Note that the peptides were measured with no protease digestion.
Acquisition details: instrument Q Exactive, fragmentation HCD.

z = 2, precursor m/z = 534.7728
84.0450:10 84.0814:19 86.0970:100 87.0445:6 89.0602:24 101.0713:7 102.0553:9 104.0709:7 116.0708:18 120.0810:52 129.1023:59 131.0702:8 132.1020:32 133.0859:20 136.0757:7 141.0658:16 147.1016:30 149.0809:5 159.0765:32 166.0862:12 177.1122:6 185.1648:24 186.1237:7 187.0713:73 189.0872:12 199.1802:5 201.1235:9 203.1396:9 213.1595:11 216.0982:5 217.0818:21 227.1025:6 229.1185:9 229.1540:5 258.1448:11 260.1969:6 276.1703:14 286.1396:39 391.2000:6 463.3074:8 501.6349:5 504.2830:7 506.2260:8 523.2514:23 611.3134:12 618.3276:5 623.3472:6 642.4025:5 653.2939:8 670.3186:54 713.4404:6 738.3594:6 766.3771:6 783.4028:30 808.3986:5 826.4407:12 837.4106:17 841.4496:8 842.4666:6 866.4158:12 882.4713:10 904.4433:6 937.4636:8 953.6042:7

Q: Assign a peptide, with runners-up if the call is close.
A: {"GEVIFKDNF": "very high, 99%"}

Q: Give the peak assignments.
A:
166.0862,y1
523.2514,y4
670.3186,y5
783.4028,y6
882.4713,y7
187.0713,b2
286.1396,b3
506.2260,y4-NH3
653.2939,y5-NH3
766.3771,y6-NH3
159.0765,a2
258.1448,a3
185.1648,int VI-CO
201.1235,int EV-CO
213.1595,int VI
229.1185,int EV
276.1703,int FK
391.2000,int FKD
504.2830,int IFKD
84.0450,immonium E-H2O
84.0814,immonium K-NH3
86.0970,immonium L/I
102.0553,immonium E
120.0810,immonium F

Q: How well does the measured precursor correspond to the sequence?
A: That is an error of +2.1 ppm, since the calculated m/z is 534.7717.

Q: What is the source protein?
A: BBSome complex member BBS2 (BBS2, Q9BXC9), residues 277 to 285.